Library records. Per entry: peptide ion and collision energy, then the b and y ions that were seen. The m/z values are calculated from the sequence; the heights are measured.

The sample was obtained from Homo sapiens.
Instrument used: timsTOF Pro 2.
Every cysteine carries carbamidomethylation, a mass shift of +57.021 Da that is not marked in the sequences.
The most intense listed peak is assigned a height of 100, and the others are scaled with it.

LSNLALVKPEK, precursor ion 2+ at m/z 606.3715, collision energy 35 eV
276.155 50 y2
315.166 47 b3
373.208 100 y3
428.250 37 b4
499.287 27 b5
501.303 60 y4
600.372 80 y5
612.372 51 b6
711.440 28 b7
713.456 60 y6
784.493 74 y7
897.577 61 y8
936.588 34 b9
1011.620 18 y9
1065.630 40 b10
1098.652 27 y10

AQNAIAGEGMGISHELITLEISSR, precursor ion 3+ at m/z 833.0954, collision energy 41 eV
200.103 100 b2
314.146 33 b3
385.183 66 b4
462.267 30 y4
498.267 63 b5
569.304 28 b6
591.310 39 y5
626.326 32 b7
692.875 79 y12++
704.394 44 y6
749.417 66 y13++
777.928 49 y14++
790.380 43 b16++
805.441 42 y7
843.448 25 y15++
846.922 41 b17++
871.959 46 y16++
918.525 36 y8
943.430 37 b10
964.991 65 y18++
1000.510 54 y19++
1031.609 30 y9
1057.052 54 y20++
1092.570 60 y21++
1113.536 39 b12
1149.592 36 y22++
1160.652 23 y10
1297.711 52 y11
1384.743 26 y12

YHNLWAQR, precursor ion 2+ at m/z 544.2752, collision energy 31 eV
301.130 100 b2
374.215 30 y3
415.172 29 b3
560.294 40 y4
673.378 23 y5
714.336 52 b5
787.421 76 y6
924.480 27 y7

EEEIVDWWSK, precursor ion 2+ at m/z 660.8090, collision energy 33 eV
259.092 28 b2
388.135 23 b3
420.224 29 y3
501.219 26 b4
600.288 52 b5
606.303 41 y4
715.314 13 b6
721.330 100 y5
820.399 76 y6
901.394 2 b7
933.483 41 y7
1062.526 40 y8
1191.568 15 y9

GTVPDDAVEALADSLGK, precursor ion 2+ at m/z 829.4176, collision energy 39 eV
317.218 77 y3
355.198 86 b4
404.250 26 y4
519.277 100 y5
585.251 91 b6
590.314 72 y6
656.289 75 b7
703.398 36 y7
755.357 58 b8
774.436 53 y8
884.400 70 b9
903.478 84 y9
955.437 33 b10
1002.547 84 y10
1068.521 5 b11
1073.584 47 y11
1188.611 33 y12
1303.638 53 y13
1400.690 51 y14
1454.701 51 b15
1511.722 42 b16

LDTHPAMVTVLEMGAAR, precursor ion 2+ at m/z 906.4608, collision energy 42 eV
374.215 49 y4
467.225 100 b4
747.382 47 y7
865.424 58 b8
947.498 60 y9
1046.566 32 y10
1177.607 37 y11
1248.644 39 y12
1345.697 51 y13

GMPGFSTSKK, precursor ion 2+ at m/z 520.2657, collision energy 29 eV
362.240 67 y3
550.320 41 y5
697.388 32 y6
754.409 27 y7
851.462 100 y8

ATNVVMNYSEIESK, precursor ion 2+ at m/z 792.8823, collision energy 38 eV
234.145 38 y2
287.135 75 b3
363.187 50 y3
386.203 89 b4
476.271 45 y4
485.272 64 b5
605.314 49 y5
616.312 52 b6
692.346 84 y6
730.355 83 b7
855.409 100 y7
893.419 56 b8
969.452 59 y8
980.451 32 b9
1100.493 64 y9
1199.561 85 y10
1298.630 33 y11
1412.673 6 y12

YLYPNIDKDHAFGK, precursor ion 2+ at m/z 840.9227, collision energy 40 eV
277.155 66 b2
351.203 59 y3
422.240 65 y4
440.218 100 b3
537.271 35 b4
559.299 58 y5
764.398 28 b6
802.421 66 y7
917.448 44 y8
1122.547 17 b9
1241.627 95 y11
1259.605 26 b10
1404.691 75 y12

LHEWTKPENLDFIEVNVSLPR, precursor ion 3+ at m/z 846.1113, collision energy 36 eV
272.172 81 y2
380.193 58 b3
385.256 43 y3
457.259 39 y8++
472.288 50 y4
566.272 43 b4
568.280 20 b9++
571.356 26 y5
624.822 76 b10++
667.320 43 b5
682.336 78 b11++
685.399 47 y6
755.870 48 b12++
784.468 63 y7
795.415 45 b6
812.412 78 b13++
871.460 69 y15++
876.933 69 b14++
913.510 53 y8
926.467 28 b15++
935.507 54 y16++
983.489 40 b16++
1021.510 75 b8
1026.594 33 y9
1076.539 49 b18++
1079.071 44 y18++
1133.081 52 b19++
1135.553 24 b9
1143.592 45 y19++
1173.663 47 y10
1288.690 28 y11
1363.664 26 b11
1510.733 100 b12
1515.817 20 y13